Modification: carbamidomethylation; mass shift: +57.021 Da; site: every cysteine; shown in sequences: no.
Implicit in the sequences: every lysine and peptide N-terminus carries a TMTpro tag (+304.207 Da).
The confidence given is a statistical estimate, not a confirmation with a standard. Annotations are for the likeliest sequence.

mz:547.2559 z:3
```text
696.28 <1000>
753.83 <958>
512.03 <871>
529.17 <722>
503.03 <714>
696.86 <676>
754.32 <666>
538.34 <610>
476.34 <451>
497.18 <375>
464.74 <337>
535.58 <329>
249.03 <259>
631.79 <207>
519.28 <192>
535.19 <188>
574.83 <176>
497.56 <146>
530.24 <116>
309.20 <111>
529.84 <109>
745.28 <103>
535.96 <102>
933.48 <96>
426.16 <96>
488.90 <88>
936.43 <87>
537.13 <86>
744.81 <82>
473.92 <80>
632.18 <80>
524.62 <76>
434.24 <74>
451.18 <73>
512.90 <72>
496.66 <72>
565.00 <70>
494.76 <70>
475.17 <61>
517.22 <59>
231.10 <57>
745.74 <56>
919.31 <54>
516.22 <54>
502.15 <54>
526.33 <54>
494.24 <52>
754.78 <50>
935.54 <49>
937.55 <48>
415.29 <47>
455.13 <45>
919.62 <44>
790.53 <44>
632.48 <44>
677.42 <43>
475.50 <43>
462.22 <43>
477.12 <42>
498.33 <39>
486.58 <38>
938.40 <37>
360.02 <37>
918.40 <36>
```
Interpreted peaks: {"y_2": 249.03, "b_3++": 309.20, "b_6++": 488.90, "b_8++": 574.83, "b_9++": 631.79, "b_10++": 696.28, "b_11++": 753.83, "y_3-H2O": 360.02, "b_11-H2O++": 744.81}
Call: GVRPDFGDNEDD
Match confidence: confident, 99%
Formula: C62[13C]7H103N17[15N]2O27
Intensity explained: 25%
Backbone bonds with an ion: 6 of 11
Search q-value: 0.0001

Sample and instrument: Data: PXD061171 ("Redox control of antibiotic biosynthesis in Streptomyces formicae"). Sample organism: Streptomyces formicae. Conditions of this sample: material: whole-cell biomass; medium: SFM agar; time: 5 days growth. Protein digestion was performed with trypsin. Instrument: Orbitrap Eclipse; fragmentation: CID. Low-resolution MS/MS; allow 0.5 m/z on fragment masses.